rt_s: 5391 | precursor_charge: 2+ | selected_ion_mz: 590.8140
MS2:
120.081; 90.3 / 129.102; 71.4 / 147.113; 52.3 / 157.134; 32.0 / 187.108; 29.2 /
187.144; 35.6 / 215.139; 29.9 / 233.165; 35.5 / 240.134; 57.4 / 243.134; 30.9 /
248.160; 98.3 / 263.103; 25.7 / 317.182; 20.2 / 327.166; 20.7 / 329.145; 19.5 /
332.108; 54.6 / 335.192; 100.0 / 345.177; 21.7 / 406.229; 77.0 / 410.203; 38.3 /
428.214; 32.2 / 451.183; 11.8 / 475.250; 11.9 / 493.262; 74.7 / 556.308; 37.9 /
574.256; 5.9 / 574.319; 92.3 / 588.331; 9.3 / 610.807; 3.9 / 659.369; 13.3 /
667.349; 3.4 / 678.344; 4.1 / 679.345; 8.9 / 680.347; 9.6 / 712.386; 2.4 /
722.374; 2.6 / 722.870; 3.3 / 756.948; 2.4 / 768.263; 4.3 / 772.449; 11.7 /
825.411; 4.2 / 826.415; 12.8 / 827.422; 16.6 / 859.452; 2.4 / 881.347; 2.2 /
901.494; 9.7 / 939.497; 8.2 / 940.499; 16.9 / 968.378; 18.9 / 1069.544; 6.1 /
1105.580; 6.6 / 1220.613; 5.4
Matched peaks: y1-H2O 129.102, y1 147.113, a2 187.144, b2 215.139, internal PAA 240.134, y2 248.160, y3-H2O 317.182, internal PAAS 327.166, y3 335.192, y4 406.229, internal PAAST 428.214, y6-H2O 556.308, y6 574.319
Peptide candidates:
  TITYQPAASTK (confidence 99%)
Modifications: none
Molecular formula: C52H85N13O18
Precursor mass error: -0.1 ppm
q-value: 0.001
Species: Homo sapiens
Neutral mass: 1179.613 Da
Stretches of unproven order: T1-I2, T3-Q5, P6-A7

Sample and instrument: Origin (species): Homo sapiens. Protease: trypsin. Instrument = Orbitrap Exploris 480; fragmentation = HCD.